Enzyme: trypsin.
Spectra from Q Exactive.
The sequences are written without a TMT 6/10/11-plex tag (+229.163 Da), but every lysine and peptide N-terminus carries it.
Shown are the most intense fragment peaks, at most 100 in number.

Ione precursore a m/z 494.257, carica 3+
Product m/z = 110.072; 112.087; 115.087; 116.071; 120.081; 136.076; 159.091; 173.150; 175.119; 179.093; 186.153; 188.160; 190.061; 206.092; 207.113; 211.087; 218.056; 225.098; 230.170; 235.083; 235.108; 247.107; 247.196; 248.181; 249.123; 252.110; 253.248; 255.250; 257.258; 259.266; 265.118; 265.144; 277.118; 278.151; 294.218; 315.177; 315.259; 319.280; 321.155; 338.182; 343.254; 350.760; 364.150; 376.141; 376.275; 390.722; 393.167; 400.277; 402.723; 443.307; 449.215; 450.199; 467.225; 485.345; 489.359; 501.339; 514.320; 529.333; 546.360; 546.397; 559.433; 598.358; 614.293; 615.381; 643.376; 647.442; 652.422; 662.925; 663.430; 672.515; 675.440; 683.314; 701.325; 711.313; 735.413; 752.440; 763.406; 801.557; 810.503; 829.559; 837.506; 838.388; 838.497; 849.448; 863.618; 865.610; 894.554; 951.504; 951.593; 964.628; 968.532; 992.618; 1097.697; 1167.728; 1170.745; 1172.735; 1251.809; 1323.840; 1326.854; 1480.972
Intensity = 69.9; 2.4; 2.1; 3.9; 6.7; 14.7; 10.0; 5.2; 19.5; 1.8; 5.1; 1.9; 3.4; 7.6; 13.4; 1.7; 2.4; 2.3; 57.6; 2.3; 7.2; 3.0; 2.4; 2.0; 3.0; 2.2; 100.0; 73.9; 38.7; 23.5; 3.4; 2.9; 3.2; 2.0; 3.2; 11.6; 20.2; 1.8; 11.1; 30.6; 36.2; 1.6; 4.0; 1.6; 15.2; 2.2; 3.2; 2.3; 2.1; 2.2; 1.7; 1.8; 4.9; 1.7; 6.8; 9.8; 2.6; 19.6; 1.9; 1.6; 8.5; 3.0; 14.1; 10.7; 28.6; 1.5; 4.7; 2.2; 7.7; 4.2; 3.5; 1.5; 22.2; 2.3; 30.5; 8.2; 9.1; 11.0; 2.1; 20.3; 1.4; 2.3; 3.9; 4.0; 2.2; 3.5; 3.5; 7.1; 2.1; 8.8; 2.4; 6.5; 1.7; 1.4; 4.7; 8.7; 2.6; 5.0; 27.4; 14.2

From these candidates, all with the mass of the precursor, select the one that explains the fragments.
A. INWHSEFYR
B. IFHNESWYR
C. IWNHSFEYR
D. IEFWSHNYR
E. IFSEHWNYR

Option: C; peptide: IWNHSFEYR.

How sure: 0.99
Annotated peaks: y1+ 175.119 | y2+ 338.182 | y3+ 467.225 | y4+ 614.293 | y5+ 701.325 | y6+ 838.388 | b1+ 343.254 | b2+ 529.333 | b3+ 643.376 | b4++ 390.722 | y2-NH3+ 321.155 | y3-H2O+ 449.215 | y3-NH3+ 450.199 | y5-H2O+ 683.314 | b4-NH3+ 763.406 | a1+ 315.259 | a2+ 501.339 | a3+ 615.381 | int(SFE) 364.150 | Imm-H 110.072 | Imm-R-NH3 112.087 | Imm-F 120.081 | Imm-Y 136.076 | Imm-W 159.091 | intact tag 230.170